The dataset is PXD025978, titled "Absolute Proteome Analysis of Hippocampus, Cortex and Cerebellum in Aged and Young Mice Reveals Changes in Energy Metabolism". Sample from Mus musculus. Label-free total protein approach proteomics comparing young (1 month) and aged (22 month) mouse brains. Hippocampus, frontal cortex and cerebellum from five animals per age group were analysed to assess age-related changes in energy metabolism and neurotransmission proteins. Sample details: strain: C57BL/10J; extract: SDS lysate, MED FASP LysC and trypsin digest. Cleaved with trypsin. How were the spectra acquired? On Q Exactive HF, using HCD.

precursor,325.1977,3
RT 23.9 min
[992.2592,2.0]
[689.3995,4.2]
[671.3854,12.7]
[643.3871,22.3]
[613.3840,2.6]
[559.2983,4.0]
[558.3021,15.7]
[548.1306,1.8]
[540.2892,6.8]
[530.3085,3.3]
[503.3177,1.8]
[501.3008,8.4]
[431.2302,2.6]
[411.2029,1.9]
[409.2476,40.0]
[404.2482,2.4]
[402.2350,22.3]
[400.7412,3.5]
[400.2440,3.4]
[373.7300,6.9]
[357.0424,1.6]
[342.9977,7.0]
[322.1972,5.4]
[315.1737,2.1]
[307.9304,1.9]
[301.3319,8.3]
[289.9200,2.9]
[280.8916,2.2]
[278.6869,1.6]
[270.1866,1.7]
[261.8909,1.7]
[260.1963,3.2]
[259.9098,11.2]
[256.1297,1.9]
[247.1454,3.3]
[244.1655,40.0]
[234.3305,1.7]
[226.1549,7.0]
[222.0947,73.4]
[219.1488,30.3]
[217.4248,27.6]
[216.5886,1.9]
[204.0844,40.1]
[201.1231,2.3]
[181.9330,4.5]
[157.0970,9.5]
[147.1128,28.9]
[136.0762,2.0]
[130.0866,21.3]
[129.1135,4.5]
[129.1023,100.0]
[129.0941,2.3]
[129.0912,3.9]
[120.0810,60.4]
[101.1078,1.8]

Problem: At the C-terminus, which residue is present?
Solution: Lysine, written K.

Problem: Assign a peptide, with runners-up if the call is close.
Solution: {"GVASRVGSLK": 0.99}

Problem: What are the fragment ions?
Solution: 129.1023 a2+, 409.2476 y8++, 147.1128 y1+, 130.0866 y1-NH3+, 157.0970 b2+, 373.7300 y7++, 129.1135 Imm-R, 400.2440 y8-H2O++, 260.1963 y2+, 404.2482 y4+, 503.3177 y5+, 101.1078 Imm-K

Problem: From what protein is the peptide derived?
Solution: Gephyrin (Gphn, Q8BUV3), residues 298 to 307.

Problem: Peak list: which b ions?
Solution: b2.